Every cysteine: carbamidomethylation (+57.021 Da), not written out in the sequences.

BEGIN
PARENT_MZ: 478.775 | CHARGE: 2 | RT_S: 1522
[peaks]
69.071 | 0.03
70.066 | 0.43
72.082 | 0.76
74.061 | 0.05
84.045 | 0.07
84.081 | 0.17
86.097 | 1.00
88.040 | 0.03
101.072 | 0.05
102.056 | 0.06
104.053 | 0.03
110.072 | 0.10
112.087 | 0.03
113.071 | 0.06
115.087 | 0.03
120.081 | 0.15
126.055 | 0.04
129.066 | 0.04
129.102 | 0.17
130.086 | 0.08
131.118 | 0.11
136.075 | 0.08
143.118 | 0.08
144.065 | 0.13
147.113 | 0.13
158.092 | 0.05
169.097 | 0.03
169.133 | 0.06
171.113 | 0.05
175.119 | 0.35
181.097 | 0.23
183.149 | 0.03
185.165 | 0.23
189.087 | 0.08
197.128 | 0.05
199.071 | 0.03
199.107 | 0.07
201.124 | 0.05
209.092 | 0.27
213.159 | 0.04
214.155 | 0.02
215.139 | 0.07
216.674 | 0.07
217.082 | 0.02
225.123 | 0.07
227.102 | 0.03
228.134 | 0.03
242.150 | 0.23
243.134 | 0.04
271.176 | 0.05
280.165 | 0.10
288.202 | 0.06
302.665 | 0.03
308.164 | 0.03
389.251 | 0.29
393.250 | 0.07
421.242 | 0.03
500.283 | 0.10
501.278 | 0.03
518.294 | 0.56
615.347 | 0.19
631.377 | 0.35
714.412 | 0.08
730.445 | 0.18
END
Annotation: 175.119 = y1 +R; 288.202 = y2 +L; 389.251 = y3 +T; 518.294 = y4 +E; 631.377 = y5 +I; 730.445 = y6 +V; 227.102 = b2 +EP; 158.092 = y1-NH3; 271.176 = y2-NH3; 500.283 = y4-H2O; 209.092 = b2-H2O; 308.164 = b3-H2O; 421.242 = b4-H2O; 102.056 = a1; 199.107 = a2; 169.133 = internal PV-CO; 185.165 = internal VI-CO; 197.128 = internal PV; 213.159 = internal VI; 215.139 = internal TL; 225.123 = internal IE-H2O; 243.134 = internal IE; 70.066 = P immonium; 72.082 = V immonium; 74.061 = T immonium; 84.045 = E-H2O immonium; 86.097 = L/I immonium; 112.087 = R-NH3 immonium
Ranked matches:
  EPVIETLR	firm
Modified residues: none | Monoisotopic mass: 955.5338 Da | From protein: GMP synthase (glutamine-hydrolyzing) (EmuJ_001198000, A0A068XUU5) | Location: 612-619 | Measured neutral mass: 955.535 Da

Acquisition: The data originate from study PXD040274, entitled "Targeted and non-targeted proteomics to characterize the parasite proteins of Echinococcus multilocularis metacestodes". Sample species: Echinococcus multilocularis. Conditions of this sample: material: metacestode vesicle tissue; method: nanoLC C18, Q Exactive, data-dependent label-free. Proteins were digested with trypsin. Fragmentation by HCD.